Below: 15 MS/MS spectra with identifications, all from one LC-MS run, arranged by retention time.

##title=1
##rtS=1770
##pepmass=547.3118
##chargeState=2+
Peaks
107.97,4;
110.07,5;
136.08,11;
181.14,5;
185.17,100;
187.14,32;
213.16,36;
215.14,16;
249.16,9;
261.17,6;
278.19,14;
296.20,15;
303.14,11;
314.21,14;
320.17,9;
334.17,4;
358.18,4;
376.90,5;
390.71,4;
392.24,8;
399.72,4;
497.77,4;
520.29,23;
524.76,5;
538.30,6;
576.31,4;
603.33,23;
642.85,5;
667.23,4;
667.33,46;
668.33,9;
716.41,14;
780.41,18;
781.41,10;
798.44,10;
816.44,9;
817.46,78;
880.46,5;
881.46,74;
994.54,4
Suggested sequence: VITIM[Oxidation]QNPR[Label:13C(6)]
Confidence: confident, 99%
Other candidates: -
Mass error: +3.1 ppm
Assignments: y1 = 181.14, y2 = 278.19, y3 = 392.24, y4 = 520.29, y5 = 667.33, y5^2 = 334.17, y6 = 780.41, y6^2 = 390.71, y7 = 881.46, y8 = 994.54, y8^2 = 497.77, b2 = 213.16, b3 = 314.21, y2-NH3 = 261.17, y5-CH4SO = 603.33, y6-CH4SO = 716.41, y7-CH4SO = 817.46, b3-H2O = 296.20, a2 = 185.17, prec-H2O^2 = 538.30, internal-IT-CO = 187.14, internal-IT = 215.14

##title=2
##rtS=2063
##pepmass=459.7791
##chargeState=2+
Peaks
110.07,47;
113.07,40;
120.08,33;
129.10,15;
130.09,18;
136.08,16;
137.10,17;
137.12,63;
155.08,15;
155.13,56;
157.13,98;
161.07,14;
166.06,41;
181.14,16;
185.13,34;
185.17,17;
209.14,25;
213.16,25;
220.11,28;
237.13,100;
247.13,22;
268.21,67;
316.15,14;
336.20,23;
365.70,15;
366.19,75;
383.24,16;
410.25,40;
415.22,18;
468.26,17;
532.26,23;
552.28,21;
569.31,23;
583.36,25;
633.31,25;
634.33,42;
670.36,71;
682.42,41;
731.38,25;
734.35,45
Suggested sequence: VHVTVDLK[Label:13C(6)15N(2)]
Confidence: confident, 99%
Other candidates: -
Mass error: +1.2 ppm
Assignments: y1 = 155.13, y2 = 268.21, y3 = 383.24, y5 = 583.36, y6 = 682.42, y7^2 = 410.25, b2 = 237.13, b3 = 336.20, y1-H2O = 137.12, a2 = 209.14, internal-TVD = 316.15, Imm-H = 110.07

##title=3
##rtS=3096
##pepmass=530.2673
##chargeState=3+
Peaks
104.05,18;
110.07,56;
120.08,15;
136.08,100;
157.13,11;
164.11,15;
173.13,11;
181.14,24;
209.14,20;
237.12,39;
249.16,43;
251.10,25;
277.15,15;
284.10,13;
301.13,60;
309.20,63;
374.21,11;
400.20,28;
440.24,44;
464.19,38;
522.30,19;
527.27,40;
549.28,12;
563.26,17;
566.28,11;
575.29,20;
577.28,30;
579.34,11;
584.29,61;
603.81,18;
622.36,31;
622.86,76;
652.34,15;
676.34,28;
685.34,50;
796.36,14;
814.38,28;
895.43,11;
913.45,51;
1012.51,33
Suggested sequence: IYYHVVETGSMGAR[Label:13C(6)]
Confidence: confident, 99%
Other candidates: -
Mass error: -0.6 ppm
Assignments: y1 = 181.14, y3 = 309.20, y4 = 440.24, y5 = 527.27, y6 = 584.29, y7 = 685.34, y8 = 814.38, y9 = 913.45, y10 = 1012.51, b2 = 277.15, b4 = 577.28, b5 = 676.34, y1-NH3 = 164.11, y6-H2O = 566.28, y8-H2O = 796.36, y9-H2O = 895.43, a2 = 249.16, a4 = 549.28, internal-YH = 301.13, internal-YHV = 400.20, internal-YYH = 464.19, Imm-M = 104.05, Imm-H = 110.07, Imm-Y = 136.08

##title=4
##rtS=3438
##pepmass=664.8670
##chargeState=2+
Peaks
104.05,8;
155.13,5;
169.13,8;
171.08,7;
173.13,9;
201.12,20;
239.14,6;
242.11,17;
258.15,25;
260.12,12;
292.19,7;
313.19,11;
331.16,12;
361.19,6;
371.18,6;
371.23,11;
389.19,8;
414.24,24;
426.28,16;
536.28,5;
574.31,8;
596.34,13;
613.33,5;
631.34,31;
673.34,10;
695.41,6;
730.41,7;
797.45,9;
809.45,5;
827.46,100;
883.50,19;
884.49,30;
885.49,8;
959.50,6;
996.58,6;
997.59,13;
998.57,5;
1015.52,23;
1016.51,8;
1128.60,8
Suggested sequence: ISLGMPVGPNAHK[Label:13C(6)15N(2)]
Confidence: confident, 99%
Other candidates: -
Mass error: +2.4 ppm
Assignments: y1 = 155.13, y2 = 292.19, y5 = 574.31, y6 = 631.34, y7 = 730.41, y8 = 827.46, y8^2 = 414.24, y10 = 1015.52, y11 = 1128.60, b2 = 201.12, b4 = 371.23, a2 = 173.13, internal-SLG = 258.15, internal-SLGM = 389.19, internal-PVGPNA = 536.28, Imm-M = 104.05

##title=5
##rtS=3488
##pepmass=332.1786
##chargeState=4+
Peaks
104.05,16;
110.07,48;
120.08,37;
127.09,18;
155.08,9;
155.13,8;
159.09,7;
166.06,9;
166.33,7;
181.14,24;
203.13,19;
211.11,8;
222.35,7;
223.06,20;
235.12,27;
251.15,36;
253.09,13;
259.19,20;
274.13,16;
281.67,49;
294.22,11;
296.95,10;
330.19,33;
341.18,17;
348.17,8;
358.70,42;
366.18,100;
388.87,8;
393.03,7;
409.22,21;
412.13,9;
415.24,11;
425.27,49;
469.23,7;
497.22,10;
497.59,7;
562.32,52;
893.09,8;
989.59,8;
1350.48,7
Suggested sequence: LHDMLGPHMLR[Label:13C(6)]
Confidence: confident, 99%
Other candidates: -
Mass error: +1.0 ppm
Assignments: y1 = 181.14, y2 = 294.22, y3 = 425.27, y4 = 562.32, y4^2 = 281.67, y5^2 = 330.19, y6^2 = 358.70, y7^2 = 415.24, b2 = 251.15, b3 = 366.18, b4 = 497.22, b3-H2O = 348.17, a4 = 469.23, internal-GP-CO = 127.09, internal-GP = 155.08, internal-HD = 253.09, Imm-M = 104.05, Imm-H = 110.07

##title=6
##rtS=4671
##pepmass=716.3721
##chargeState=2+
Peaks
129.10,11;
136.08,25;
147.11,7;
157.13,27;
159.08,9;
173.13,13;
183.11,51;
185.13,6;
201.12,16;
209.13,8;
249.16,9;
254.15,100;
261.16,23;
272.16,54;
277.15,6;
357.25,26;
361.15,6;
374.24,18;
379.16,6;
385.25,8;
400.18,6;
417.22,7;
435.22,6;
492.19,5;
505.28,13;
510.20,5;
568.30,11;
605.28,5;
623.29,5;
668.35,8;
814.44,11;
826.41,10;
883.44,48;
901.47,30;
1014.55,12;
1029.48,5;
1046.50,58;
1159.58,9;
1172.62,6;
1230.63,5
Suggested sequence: TGTGTLSVFGMQAR[Label:13C(6)]
Confidence: probable, 90%
Other candidates: -
Mass error: +0.9 ppm
Assignments: y5 = 568.30, y7 = 814.44, y8 = 901.47, y9 = 1014.55, y11 = 1172.62, b2 = 159.08, b5-H2O = 400.18
Likely interfering peptide: LSAIYGGTYMLNK (2+), giving y1 = 147.11, b2 = 201.12, y2 = 261.16, b3 = 272.16, y3 = 374.24, b4 = 385.25, y4 = 505.28, y5 = 668.35, y7 = 826.41, y8 = 883.44, y9 = 1046.50, y10 = 1159.58, y11 = 1230.63

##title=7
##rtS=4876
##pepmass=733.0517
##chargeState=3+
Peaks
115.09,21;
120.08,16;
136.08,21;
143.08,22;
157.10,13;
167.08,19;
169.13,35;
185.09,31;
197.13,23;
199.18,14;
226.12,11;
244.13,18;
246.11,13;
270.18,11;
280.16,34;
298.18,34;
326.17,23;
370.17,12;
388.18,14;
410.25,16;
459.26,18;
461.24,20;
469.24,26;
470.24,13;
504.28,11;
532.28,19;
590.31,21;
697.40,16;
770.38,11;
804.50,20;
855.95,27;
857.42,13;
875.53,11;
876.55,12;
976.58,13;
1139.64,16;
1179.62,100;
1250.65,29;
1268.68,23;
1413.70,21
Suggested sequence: AATSGVPSIYAPSTYAHLSPAK[Label:13C(6)15N(2)]
Confidence: probable, 90%
Other candidates: -
Mass error: +1.2 ppm
Assignments: y4 = 410.25, y11 = 1179.62, y11^2 = 590.31, y12 = 1250.65, y13 = 1413.70, y16^2 = 855.95, b2 = 143.08, b3 = 244.13, b5 = 388.18, b3-H2O = 226.12, b5-H2O = 370.17, b6-H2O = 469.24, a2 = 115.09, internal-GV = 157.10, internal-PS-H2O = 167.08, internal-VP-CO = 169.13, internal-PS = 185.09, internal-VP = 197.13, internal-PSI-H2O = 280.16, internal-PSI = 298.18, internal-PSIY = 461.24, Imm-Y = 136.08

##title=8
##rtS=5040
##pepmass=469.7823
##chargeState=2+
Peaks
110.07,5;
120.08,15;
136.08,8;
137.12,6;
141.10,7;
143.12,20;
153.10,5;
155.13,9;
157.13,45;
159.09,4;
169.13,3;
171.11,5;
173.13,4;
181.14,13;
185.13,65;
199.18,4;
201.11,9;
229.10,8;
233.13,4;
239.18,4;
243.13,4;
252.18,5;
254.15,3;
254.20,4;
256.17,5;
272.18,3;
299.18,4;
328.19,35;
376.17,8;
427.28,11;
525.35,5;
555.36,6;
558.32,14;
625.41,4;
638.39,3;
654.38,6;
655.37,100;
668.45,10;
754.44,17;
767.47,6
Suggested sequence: ALVPMFVR[Label:13C(6)]
Confidence: confident, 99%
Other candidates: -
Mass error: -1.5 ppm
Assignments: y1 = 181.14, y3 = 427.28, y4 = 558.32, y5 = 655.37, y5^2 = 328.19, y6 = 754.44, b2 = 185.13, a2 = 157.13, internal-PM-CO = 201.11, internal-PM = 229.10, internal-PMF = 376.17, Imm-F = 120.08

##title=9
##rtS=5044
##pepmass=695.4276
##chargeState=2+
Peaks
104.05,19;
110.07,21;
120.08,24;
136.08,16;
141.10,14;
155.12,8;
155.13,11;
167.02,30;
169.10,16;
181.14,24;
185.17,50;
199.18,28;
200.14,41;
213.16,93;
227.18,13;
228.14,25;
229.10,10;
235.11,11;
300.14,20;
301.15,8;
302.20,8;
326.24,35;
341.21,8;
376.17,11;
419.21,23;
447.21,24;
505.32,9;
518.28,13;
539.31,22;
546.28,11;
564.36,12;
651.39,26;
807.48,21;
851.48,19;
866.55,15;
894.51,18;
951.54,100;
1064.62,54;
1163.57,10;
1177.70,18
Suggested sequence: VIIIGSGVSGLAAAR[Label:13C(6)]
Confidence: confident, 99%
Other candidates: -
Mass error: -2.9 ppm
Assignments: y1 = 181.14, y6 = 564.36, y7 = 651.39, y9 = 807.48, y10 = 894.51, y11 = 951.54, y12 = 1064.62, y13 = 1177.70, b2 = 213.16, b3 = 326.24, a2 = 185.17, internal-II-CO = 199.18, internal-II = 227.18, internal-GSGV = 301.15

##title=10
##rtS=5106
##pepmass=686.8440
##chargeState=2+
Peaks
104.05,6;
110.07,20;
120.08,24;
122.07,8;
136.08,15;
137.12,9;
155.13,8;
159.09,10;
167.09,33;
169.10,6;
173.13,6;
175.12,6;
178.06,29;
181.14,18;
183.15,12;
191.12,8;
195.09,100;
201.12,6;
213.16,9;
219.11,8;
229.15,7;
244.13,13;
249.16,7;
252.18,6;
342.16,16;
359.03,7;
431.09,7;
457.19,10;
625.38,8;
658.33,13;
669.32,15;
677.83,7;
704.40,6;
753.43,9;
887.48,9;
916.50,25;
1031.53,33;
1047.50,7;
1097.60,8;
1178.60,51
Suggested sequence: GHFDYQSLLMR[Label:13C(6)]
Confidence: confident, 99%
Other candidates: -
Mass error: +2.4 ppm
Assignments: y1 = 181.14, y5 = 625.38, y6 = 753.43, y7 = 916.50, y8 = 1031.53, y9 = 1178.60, y10^2 = 658.33, b2 = 195.09, b3 = 342.16, b4 = 457.19, a2 = 167.09, internal-SL-CO = 173.13, internal-SL = 201.12, Imm-M = 104.05, Imm-H = 110.07, Imm-F = 120.08, Imm-Y = 136.08

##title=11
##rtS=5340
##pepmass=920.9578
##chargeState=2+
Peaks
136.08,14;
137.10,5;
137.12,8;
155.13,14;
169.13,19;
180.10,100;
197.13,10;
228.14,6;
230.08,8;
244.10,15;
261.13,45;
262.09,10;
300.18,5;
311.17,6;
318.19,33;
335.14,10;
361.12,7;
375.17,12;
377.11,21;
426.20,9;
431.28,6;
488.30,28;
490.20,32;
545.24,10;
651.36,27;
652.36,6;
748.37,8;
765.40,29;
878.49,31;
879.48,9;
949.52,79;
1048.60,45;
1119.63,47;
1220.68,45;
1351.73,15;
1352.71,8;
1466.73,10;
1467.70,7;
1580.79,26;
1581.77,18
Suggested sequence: LM[Oxidation]NDMTAVALNYGIYK[Label:13C(6)15N(2)]
Confidence: confident, 99%
Other candidates: -
Mass error: +1.1 ppm
Assignments: y1 = 155.13, y2 = 318.19, y3 = 431.28, y4 = 488.30, y5 = 651.36, y6 = 765.40, y7 = 878.49, y8 = 949.52, y9 = 1048.60, y10 = 1119.63, y11 = 1220.68, y12 = 1351.73, y14 = 1580.79, b2 = 261.13, b3 = 375.17, b4 = 490.20, y1-H2O = 137.12, y2-H2O = 300.18, y6-NH3 = 748.37, b2-CH4SO = 197.13, b3-CH4SO = 311.17, b4-CH4SO = 426.20, internal-LN = 228.14, internal-ND = 230.08, internal-M[Oxidation]N = 262.09, internal-NYG = 335.14, internal-NDM = 361.12, internal-M[Oxidation]ND = 377.11, Imm-Y = 136.08

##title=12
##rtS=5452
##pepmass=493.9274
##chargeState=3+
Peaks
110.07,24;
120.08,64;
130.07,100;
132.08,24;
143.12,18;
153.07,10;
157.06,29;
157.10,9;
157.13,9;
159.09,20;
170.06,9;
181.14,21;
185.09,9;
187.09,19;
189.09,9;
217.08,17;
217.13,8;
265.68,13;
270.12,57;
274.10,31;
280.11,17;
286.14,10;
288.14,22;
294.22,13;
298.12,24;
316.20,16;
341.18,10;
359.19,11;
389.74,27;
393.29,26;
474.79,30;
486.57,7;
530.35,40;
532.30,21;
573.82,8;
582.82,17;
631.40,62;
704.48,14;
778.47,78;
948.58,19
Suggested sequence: EWTDGLFTHVLR[Label:13C(6)]
Confidence: confident, 99%
Other candidates: -
Mass error: -0.7 ppm
Assignments: y1 = 181.14, y2 = 294.22, y3 = 393.29, y4 = 530.35, y4^2 = 265.68, y5 = 631.40, y5^2 = 316.20, y6 = 778.47, y6^2 = 389.74, y8 = 948.58, y8^2 = 474.79, y9^2 = 532.30, y10^2 = 582.82, y10-H2O^2 = 573.82, b2-H2O = 298.12, a2 = 288.14, internal-TD-CO = 189.09, internal-TD = 217.08, internal-TDG = 274.10, internal-DGL = 286.14, Imm-H = 110.07, Imm-F = 120.08, Imm-W = 159.09

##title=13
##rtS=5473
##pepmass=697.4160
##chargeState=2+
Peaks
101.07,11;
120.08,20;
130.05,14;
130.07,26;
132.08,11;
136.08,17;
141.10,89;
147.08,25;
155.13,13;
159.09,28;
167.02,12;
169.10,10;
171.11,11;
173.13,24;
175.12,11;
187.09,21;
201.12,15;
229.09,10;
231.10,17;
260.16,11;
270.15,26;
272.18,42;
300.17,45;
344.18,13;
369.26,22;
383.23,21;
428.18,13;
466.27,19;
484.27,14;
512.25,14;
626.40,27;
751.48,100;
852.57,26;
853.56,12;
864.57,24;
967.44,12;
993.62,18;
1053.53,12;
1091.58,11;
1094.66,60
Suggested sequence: LWTEIPTAITIK[Label:13C(6)15N(2)]
Confidence: confident, 99%
Other candidates: -
Mass error: +4.8 ppm
Assignments: y1 = 155.13, y3 = 369.26, y7 = 751.48, y8 = 864.57, y10 = 1094.66, b2 = 300.17, b4-H2O = 512.25, a2 = 272.18, internal-PTA = 270.15, internal-TEI = 344.18, Imm-W = 159.09

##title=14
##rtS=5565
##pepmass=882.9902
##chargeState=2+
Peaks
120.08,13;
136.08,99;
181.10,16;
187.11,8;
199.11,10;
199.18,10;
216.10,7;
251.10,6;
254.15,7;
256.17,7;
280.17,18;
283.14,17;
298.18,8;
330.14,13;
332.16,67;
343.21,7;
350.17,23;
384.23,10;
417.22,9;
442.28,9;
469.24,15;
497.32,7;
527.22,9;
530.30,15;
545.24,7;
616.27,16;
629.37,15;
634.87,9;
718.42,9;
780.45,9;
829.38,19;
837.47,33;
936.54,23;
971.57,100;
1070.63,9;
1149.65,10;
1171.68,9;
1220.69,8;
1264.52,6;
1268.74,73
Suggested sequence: VSYFPTVPGVYIVSTK[Label:13C(6)15N(2)]
Confidence: confident, 99%
Other candidates: -
Mass error: +3.9 ppm
Assignments: y2 = 256.17, y3 = 343.21, y4 = 442.28, y6 = 718.42, y9 = 971.57, y10 = 1070.63, y11 = 1171.68, y12 = 1268.74, y12^2 = 634.87, b2 = 187.11, b3 = 350.17, b3-H2O = 332.16, internal-PT-H2O = 181.10, internal-PT = 199.11, internal-SY = 251.10, internal-VPG = 254.15, internal-PTV-H2O = 280.17, internal-PTV = 298.18, internal-PGVYI = 530.30, internal-PGVYIV = 629.37, Imm-F = 120.08, Imm-Y = 136.08

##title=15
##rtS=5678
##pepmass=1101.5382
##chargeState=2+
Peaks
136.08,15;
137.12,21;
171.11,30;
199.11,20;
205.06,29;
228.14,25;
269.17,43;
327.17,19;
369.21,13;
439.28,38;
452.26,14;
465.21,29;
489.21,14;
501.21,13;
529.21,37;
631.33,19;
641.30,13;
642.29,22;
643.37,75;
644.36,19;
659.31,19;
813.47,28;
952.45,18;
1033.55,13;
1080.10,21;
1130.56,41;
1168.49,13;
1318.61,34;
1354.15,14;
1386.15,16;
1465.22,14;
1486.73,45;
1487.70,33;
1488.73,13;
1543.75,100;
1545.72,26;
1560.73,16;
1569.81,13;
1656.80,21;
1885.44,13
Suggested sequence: GIGM[Oxidation]GNIGPAGMGMEGIGFGINK[Label:13C(6)15N(2)]
Confidence: confident, 99%
Other candidates: -
Mass error: +4.3 ppm
Assignments: y2 = 269.17, y4 = 439.28, y6 = 643.37, y8 = 813.47, y11 = 1130.56, y13 = 1318.61, y15 = 1486.73, y16 = 1543.75, y17 = 1656.80, b2 = 171.11, b3 = 228.14, b7 = 659.31, y1-H2O = 137.12, b6-NH3 = 529.21, b7-H2O = 641.30, b7-NH3 = 642.29, internal-GM[Oxidation] = 205.06

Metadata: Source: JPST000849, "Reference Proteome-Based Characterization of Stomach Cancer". Sample source (organism): Homo sapiens. Recorded for this sample: strain: SNU-1; material: cells; health: stomach cancer; fraction: fraction 7. Digestion was done with trypsin. Instrument = Q Exactive; fragmentation = HCD.